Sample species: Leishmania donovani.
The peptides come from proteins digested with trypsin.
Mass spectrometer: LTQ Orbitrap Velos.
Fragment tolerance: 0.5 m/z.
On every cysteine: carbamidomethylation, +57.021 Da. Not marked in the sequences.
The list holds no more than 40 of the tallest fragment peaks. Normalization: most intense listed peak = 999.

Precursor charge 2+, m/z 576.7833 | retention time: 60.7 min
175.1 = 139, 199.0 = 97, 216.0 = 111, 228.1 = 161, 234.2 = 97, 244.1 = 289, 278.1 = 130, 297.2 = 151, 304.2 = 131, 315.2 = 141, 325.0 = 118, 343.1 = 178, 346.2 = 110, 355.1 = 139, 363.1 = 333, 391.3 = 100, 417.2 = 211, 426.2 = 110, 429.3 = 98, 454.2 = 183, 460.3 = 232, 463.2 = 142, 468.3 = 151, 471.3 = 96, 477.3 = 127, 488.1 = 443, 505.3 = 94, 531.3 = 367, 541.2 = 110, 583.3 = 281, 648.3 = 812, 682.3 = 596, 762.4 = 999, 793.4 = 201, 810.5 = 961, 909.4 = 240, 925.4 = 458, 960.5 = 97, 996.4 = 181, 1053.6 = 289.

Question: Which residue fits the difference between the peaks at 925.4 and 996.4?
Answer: Subtraction gives 71.0, which matches the residue mass of alanine (A) (71.0).

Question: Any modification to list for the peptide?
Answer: No, there is none to report.

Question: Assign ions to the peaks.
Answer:
175.1 y1
228.1 b3
304.2 y2
363.1 a4
391.3 b4
417.2 y3
463.2 y7^2
477.3 a5
505.3 b5
648.3 y5
762.4 y6
925.4 y7
960.5 b9-H2O
996.4 y8
1053.6 y9

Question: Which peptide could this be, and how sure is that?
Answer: VGAYNACLER
Match probability: 0.99

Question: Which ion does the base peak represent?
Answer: The peak at m/z 762.4 is assigned to y6, which represents the last 6 residues (NACLER), charge 1+.

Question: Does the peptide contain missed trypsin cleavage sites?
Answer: No, none.

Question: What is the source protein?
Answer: TerD domain family protein (CGC21_10960, A0A504XC65), residues 940 to 949 (other genes whose proteins hold it: 2).